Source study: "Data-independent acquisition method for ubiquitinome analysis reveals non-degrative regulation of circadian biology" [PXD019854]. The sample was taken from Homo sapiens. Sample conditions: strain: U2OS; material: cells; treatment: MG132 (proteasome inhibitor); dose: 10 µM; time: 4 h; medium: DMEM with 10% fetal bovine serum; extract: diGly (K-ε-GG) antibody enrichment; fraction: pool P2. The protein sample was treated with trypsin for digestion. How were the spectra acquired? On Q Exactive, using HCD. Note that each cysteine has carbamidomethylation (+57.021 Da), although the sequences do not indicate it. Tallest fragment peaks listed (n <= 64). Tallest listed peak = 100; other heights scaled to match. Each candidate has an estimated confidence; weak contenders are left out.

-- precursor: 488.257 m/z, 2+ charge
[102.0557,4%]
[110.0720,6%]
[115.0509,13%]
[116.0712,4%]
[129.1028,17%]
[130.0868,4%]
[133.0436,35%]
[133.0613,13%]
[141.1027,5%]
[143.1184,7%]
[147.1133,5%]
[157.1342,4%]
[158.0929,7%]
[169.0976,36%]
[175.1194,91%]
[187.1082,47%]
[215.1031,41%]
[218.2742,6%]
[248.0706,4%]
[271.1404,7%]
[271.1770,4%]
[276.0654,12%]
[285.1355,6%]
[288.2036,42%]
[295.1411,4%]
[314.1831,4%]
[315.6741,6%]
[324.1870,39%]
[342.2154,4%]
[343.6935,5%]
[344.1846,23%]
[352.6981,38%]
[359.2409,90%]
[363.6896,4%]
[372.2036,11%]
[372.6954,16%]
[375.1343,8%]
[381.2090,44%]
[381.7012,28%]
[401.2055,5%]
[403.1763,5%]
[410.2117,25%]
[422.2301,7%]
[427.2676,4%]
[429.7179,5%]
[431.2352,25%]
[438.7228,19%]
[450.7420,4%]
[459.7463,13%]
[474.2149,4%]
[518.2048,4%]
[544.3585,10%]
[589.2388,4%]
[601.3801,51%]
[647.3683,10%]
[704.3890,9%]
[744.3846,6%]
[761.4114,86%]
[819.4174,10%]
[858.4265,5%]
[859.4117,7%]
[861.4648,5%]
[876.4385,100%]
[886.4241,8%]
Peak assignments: 133.0436 = imm C(cam), 158.0929 = y1-NH3, 175.1194 = y1, 187.1082 = a2, 215.1031 = b2, 248.0706 = internal-DC-CO, 271.1770 = y2-NH3, 276.0654 = internal-DC, 288.2036 = y2, 314.1831 = internal-K[GG]A, 342.2154 = y3-NH3, 359.2409 = y3, 372.6954 = y5-NH3(2+), 375.1343 = b3, 381.2090 = y5(2+), 401.2055 = b6(2+), 403.1763 = internal-CK[GG], 427.2676 = internal-K[GG]AL, 429.7179 = y6-H2O(2+), 438.7228 = y6(2+), 474.2149 = internal-CK[GG]A, 518.2048 = internal-DCK[GG], 589.2388 = internal-DCK[GG]A, 601.3801 = y4, 744.3846 = y5-NH3, 761.4114 = y5, 858.4265 = y6-H2O, 859.4117 = y6-NH3, 876.4385 = y6
Call: VDCK[GG]ALR
Confidence: almost certain, 99%
Other candidates: nothing close
Modifications: a diglycine remnant of ubiquitin on K4 | Molecular formula: C39H70N14O13S | Intensity explained: 64% | Bond coverage: 6 of 6 | Source protein: Peroxisomal ATPase PEX1 (PEX1, O43933) | Position in protein: 627-633